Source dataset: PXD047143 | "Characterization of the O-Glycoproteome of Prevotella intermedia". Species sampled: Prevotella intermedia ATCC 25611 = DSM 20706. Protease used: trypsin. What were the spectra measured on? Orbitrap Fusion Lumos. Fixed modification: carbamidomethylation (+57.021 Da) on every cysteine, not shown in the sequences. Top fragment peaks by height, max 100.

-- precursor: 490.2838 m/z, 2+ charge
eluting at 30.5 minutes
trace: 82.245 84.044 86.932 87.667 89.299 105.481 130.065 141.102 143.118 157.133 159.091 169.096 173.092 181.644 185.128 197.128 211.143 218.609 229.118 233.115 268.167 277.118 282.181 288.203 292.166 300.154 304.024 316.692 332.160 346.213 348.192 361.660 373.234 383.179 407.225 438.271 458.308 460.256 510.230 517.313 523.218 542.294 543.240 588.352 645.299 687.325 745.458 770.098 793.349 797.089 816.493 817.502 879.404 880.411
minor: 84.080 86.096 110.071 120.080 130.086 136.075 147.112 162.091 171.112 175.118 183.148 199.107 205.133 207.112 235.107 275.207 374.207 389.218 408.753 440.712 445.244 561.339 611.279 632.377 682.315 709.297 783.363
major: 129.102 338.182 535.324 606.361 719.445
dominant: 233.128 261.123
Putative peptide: no reliable match
Neutral mass: 978.553 Da